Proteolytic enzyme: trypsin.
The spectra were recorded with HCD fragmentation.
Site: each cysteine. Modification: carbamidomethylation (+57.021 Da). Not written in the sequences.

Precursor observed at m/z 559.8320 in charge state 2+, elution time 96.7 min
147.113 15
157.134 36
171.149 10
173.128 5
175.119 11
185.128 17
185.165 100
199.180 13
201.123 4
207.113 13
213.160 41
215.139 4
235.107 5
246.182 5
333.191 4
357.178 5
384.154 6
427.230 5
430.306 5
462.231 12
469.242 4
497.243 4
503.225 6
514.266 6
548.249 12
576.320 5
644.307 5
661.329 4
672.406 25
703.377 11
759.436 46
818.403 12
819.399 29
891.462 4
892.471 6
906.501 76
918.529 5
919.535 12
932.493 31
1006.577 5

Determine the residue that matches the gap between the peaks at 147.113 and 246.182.
Between the peaks lies a gap of 99.069, matching valine (V), for which the residue mass is 99.068.

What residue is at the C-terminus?
It is lysine (K).

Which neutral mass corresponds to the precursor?
1117.649 Da [(m/z − 1.00728) × 2].

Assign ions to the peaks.
147.113 is y1 | 246.182 is y2 | 430.306 is y4 | 672.406 is y7 | 759.436 is y8 | 906.501 is y9 | 213.160 is b2 | 185.165 is a2 | 207.113 is int(FS-CO) | 235.107 is int(FS)

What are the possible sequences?
LVFSGANALVK 99%
Likely also present: AILDQLEGTR (2+, m/z 558.31): 175.119 is y1 | 185.128 is b2 | 333.191 is y3 | 462.231 is y4 | 703.377 is y6 | 818.403 is y7